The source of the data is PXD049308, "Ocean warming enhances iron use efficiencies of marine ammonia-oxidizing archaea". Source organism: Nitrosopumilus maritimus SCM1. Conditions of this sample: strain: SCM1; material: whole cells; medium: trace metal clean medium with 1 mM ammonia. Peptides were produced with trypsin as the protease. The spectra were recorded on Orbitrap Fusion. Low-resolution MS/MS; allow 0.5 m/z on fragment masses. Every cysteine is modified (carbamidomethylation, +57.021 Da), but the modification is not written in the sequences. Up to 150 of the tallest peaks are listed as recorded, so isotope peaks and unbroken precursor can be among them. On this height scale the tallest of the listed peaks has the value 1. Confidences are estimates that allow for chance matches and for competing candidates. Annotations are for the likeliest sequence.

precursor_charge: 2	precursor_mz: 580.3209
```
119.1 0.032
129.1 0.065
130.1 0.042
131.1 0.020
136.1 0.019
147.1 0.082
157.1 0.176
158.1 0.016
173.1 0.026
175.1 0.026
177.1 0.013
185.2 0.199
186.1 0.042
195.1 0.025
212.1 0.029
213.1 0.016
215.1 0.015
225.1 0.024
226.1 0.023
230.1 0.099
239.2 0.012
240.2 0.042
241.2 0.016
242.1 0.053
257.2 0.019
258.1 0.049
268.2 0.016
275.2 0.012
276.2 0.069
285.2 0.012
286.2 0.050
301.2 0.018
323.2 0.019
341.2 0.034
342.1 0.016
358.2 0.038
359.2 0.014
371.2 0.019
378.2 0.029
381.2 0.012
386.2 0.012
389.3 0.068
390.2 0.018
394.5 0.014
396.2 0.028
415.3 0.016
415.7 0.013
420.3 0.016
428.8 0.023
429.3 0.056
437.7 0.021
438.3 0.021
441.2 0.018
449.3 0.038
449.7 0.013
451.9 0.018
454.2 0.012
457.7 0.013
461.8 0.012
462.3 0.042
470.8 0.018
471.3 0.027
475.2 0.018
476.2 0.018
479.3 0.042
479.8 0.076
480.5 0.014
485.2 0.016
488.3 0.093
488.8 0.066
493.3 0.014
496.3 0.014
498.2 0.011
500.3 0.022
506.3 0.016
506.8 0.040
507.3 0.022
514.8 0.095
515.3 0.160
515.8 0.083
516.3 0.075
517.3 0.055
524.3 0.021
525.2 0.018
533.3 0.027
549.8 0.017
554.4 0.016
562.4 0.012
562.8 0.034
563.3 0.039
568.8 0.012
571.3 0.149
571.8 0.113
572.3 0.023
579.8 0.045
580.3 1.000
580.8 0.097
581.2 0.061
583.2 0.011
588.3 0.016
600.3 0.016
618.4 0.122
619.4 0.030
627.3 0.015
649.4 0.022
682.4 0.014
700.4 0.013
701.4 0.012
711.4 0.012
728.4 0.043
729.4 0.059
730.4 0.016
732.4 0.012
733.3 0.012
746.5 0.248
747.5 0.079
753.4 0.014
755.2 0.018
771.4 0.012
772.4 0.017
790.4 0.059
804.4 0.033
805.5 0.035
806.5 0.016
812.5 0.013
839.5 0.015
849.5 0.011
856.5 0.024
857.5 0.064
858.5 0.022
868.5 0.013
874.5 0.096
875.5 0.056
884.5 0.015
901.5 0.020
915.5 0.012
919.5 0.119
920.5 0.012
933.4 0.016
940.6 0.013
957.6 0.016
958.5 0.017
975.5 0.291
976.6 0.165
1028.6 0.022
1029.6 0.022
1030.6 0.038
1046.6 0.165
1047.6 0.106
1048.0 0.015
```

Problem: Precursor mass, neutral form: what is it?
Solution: A neutral mass of 1158.627 Da follows from (m/z − 1.00728) × 2.

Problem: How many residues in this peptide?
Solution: A total of 10 residues.

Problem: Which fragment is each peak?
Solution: 147.1: y1 +K | 276.2: y2 +E | 389.3: y3 +L | 517.3: y4 +Q | 618.4: y5 +T | 746.5: y6 +Q | 874.5: y7 +Q | 975.5: y8 +T | 488.3: y8 2+ | 1046.6: y9 +A | 185.2: b2 +IA | 286.2: b3 +T | 771.4: b7 | 884.5: b8 +L | 129.1: y1-H2O | 500.3: y4-NH3 | 728.4: y6-H2O | 729.4: y6-NH3 | 857.5: y7-NH3 | 957.6: y8-H2O | 958.5: y8-NH3 | 1028.6: y9-H2O | 268.2: b3-H2O | 396.2: b4-H2O | 524.3: b5-H2O | 753.4: b7-H2O | 157.1: a2 | 571.3: parent-H2O 2+ | 390.2: y3 isotope | 619.4: y5 isotope | 730.4: y6-NH3 isotope | 747.5: y6 isotope | 858.5: y7-NH3 isotope | 875.5: y7 isotope | 976.6: y8 isotope | 1047.6: y9 isotope

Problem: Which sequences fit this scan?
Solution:
1) IATQQTQLEK (99%)

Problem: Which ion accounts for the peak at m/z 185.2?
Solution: mz=185.2; ion=b2; description=the first 2 residues (IA), charge 1+